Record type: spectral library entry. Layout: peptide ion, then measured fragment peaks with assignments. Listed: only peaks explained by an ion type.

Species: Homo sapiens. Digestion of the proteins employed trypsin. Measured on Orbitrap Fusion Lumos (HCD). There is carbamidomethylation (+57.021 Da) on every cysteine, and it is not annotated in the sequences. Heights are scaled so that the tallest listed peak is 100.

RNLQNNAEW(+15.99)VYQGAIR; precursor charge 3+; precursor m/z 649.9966
159.091 28 imm(W)
175.119 26 y1
370.695 18 b6++
406.212 20 b7++
416.261 27 y4
544.321 29 y5
571.773 23 b9++
707.384 100 y6
740.380 20 b6
806.450 44 y7
811.427 38 b7
940.462 49 b8
1008.525 52 y8
1137.571 16 y9
1142.529 22 b9
Conf.: 0.90

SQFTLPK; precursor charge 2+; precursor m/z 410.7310
120.081 9 imm(F)
129.102 14 y1-H2O
130.086 3 y1-NH3
147.113 10 y1
188.103 4 a2
198.087 4 b2-H2O
199.071 9 b2-NH3
216.098 55 b2
226.155 14 y2-H2O
231.113 5 int. FT-H2O
244.165 100 y2
249.123 4 int. FT
357.250 16 y3
358.210 6 y6-H2O++
363.166 4 b3
402.217 5 precursor-NH3++
446.204 3 b4-H2O
458.297 13 y4
559.288 3 b5-H2O
587.355 7 y5-H2O
605.365 85 y5
716.396 29 y6-NH3
733.422 4 y6
Conf.: 0.99